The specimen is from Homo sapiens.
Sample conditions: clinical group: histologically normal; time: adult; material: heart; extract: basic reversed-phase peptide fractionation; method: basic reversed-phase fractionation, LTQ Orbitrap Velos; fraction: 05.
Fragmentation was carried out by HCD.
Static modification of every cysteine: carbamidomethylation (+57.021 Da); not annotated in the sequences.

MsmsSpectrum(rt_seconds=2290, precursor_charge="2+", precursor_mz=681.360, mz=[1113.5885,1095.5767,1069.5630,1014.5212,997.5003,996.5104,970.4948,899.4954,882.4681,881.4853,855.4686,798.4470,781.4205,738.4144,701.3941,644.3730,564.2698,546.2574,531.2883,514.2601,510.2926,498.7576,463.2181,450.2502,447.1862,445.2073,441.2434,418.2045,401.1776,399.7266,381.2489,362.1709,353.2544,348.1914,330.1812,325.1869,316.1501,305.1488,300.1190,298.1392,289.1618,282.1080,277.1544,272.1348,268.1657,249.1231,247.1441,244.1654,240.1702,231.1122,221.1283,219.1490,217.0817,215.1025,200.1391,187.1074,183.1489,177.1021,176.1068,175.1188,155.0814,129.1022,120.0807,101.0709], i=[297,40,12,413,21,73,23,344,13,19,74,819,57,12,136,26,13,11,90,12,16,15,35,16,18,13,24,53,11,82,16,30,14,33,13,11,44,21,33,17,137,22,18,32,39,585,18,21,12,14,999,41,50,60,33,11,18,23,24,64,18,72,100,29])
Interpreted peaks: 120.0807 immonium F, 155.0814 internal PG, 175.1188 y1, 187.1074 internal VD-CO, 215.1025 internal VD, 217.0817 internal DT, 219.1490 internal FV-CO, 221.1283 a2, 231.1122 b2-H2O, 247.1441 internal FV, 249.1231 b2, 268.1657 internal PGI, 272.1348 y2-NH3, 289.1618 y2, 298.1392 internal VDT-H2O, 316.1501 internal VDT, 330.1812 b3-H2O, 348.1914 b3, 362.1709 internal FVD, 381.2489 internal PGII, 399.7266 y7^2, 401.1776 y3-NH3, 418.2045 y3, 441.2434 y8-H2O^2, 445.2073 b4-H2O, 450.2502 y8^2, 463.2181 b4, 498.7576 y9-H2O^2, 510.2926 internal PGIIE, 514.2601 y4-NH3, 531.2883 y4, 546.2574 b5-H2O, 564.2698 b5, 644.3730 y5, 701.3941 y6, 781.4205 y7-NH3, 798.4470 y7, 881.4853 y8-H2O, 882.4681 y8-NH3, 899.4954 y8, 996.5104 y9-H2O, 997.5003 y9-NH3, 1014.5212 y9, 1095.5767 y10-H2O, 1113.5885 y10
ID: TFVDTPGIIENR
Certainty: 0.99
Alternatives: none
Formula: C60H96N16O20
Share of listed intensity explained: 91%
Protein match: Sarcalumenin (SRL, Q86TD4)
Position in protein: 187-198
Protein's organism: Homo sapiens
Measured neutral mass: 1360.705 Da